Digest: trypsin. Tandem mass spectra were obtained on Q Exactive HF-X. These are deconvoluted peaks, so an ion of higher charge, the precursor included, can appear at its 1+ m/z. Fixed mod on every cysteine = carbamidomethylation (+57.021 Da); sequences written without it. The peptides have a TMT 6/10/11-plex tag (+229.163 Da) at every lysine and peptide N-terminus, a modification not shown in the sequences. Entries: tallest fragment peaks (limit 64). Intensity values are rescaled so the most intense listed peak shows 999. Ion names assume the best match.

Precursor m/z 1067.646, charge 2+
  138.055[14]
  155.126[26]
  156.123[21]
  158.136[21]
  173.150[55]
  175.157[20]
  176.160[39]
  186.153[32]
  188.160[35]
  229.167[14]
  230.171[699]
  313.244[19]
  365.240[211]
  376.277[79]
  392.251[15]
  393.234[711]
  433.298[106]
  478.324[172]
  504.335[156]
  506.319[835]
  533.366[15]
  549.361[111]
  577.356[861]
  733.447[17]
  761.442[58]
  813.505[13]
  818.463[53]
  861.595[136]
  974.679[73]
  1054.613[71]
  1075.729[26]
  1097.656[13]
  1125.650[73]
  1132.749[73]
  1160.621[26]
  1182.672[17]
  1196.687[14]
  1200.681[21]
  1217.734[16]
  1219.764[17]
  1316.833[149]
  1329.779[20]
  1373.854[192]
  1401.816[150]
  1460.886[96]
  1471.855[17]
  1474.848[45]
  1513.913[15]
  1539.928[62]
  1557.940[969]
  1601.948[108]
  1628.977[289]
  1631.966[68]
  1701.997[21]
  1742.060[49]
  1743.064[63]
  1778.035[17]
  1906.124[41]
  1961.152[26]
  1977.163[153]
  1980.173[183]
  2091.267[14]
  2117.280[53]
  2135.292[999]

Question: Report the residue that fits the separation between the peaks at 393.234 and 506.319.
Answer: The spacing of 113.085 matches leucine or isoleucine (L/I), whose residue mass is 113.084.

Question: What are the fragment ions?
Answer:
| m/z | ion |
|---|---|
| 376.277 | y1 |
| 433.298 | y2 |
| 504.335 | y3 |
| 861.595 | y4 |
| 974.679 | y5 |
| 1075.729 | y6 |
| 1132.749 | y7 |
| 1316.833 | y9 |
| 1373.854 | y10 |
| 1460.886 | y11 |
| 1557.940 | y12 |
| 1628.977 | y13 |
| 1742.060 | y14 |
| 393.234 | b1 |
| 506.319 | b2 |
| 577.356 | b3 |
| 761.442 | b5 |
| 818.463 | b6 |
| 1160.621 | b10 |
| 1701.997 | b13 |
| 1539.928 | y12-H2O |
| 365.240 | a1 |
| 478.324 | a2 |
| 549.361 | a3 |
| 733.447 | a5 |
| 813.505 | internal-PSGTLK |
| 230.171 | tag ion |
| 1743.064 | y14 isotope |

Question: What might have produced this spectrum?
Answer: YLAPSGPSGTLKAGK
P(correct): 0.99

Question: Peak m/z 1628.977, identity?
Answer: The ion y13 gives the peak at m/z 1628.977; it corresponds to the last 13 residues (APSGPSGTLKAGK), charge 1+.